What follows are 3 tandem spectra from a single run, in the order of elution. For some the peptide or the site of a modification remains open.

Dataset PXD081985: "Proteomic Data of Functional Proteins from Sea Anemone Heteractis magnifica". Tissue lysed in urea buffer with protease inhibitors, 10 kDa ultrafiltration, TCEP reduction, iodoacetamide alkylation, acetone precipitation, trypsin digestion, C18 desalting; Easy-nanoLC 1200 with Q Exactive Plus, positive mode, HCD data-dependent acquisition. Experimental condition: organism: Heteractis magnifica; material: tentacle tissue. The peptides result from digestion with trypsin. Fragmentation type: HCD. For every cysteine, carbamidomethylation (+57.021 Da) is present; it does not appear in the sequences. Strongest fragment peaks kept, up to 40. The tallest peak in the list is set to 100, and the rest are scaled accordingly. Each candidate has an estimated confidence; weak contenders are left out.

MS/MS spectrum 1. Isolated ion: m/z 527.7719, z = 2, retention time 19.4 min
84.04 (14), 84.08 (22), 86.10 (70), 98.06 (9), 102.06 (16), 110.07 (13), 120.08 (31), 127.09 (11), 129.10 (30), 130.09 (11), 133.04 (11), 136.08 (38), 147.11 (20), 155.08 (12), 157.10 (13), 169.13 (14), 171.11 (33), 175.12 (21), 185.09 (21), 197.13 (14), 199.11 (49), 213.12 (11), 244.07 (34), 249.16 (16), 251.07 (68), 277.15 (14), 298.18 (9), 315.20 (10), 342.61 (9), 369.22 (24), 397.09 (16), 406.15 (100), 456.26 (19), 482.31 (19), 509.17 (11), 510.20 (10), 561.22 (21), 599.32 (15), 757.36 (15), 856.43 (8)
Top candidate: (+26)-TAVCDIPPR
Confidence in the match: 75%
Explained peaks: Imm-L/I at 86.10, Imm-C(cam) at 133.04, a2+ at 171.11, y1+ at 175.12, b2+ at 199.11, b3+ at 298.18, y3+ at 369.22, y4+ at 482.31, y6+ at 757.36, y7+ at 856.43

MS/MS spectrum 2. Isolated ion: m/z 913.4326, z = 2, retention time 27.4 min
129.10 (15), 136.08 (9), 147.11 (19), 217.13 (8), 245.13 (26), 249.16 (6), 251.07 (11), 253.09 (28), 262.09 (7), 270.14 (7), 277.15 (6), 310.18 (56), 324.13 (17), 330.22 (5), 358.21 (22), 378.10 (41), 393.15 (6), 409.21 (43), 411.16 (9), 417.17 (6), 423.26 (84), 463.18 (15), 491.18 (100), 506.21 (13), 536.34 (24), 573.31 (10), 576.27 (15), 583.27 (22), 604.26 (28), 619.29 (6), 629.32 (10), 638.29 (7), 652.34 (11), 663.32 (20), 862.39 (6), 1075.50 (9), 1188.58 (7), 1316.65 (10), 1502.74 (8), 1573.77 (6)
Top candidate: no confident match

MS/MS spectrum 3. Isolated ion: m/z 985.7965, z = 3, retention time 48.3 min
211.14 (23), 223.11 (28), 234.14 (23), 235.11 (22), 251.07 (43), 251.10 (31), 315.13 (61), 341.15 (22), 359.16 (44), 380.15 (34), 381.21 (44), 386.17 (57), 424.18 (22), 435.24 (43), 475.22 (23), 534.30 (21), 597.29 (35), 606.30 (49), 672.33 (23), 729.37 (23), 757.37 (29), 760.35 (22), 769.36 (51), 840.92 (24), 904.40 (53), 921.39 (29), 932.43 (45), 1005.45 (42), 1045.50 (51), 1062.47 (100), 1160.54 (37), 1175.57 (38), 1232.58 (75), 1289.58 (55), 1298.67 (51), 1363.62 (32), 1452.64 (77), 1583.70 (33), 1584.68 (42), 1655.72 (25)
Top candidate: VGSDVEGISKGDN(deam)VAYMGLGVGSYSEFSK as its M+2 isotope
Confidence in the match: 80%
Next best: VGSDVEGISKGDNVAYMGLGVGSYSEFSK as its M+3 isotope, 5%
The extra dalton could be deamidation or an isotope peak.
Explained peaks for the first candidate: y2+ at 234.14, b4-H2O+ at 341.15, b4+ at 359.16, int(YSE) at 380.15, y3+ at 381.21, y5+ at 597.29, b8+ at 757.37, y6+ at 760.35, y8+ at 904.40, b22-NH3++ at 1045.50